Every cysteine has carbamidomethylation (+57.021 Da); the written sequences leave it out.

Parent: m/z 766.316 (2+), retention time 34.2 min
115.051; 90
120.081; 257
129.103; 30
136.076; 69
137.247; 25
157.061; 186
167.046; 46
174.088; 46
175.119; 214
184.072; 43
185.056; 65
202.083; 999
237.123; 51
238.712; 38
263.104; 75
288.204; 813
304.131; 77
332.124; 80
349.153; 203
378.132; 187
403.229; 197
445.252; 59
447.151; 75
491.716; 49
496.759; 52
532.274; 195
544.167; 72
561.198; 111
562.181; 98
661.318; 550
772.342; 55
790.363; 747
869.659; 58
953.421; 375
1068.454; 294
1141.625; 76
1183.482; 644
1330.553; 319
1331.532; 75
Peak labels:
120.081: imm. F
136.076: imm. Y
174.088: a2+
175.119: y1+
184.072: b2-H2O+
185.056: b2-NH3+
202.083: b2+
263.104: internal FD
288.204: y2+
332.124: b3-NH3+
349.153: b3+
378.132: internal FDD
403.229: y3+
447.151: b4-NH3+
532.274: y4+
561.198: b5-H2O+
562.181: b5-NH3+
661.318: y5+
772.342: y6-H2O+
790.363: y6+
953.421: y7+
1068.454: y8+
1183.482: y9+
1330.553: y10+
Match: SNFDDYEEEDIR (0.99)
Formula: C64H90N16O28
Explained intensity: 87%
Bonds covered: 10 of 11
Source protein: cAMP-dependent protein kinase catalytic subunit beta (PRKACB, P22694)
Taxon: Homo sapiens
Neutral mass: 1530.617 Da

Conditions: Sample source (organism): Homo sapiens. The fragmentation method was HCD.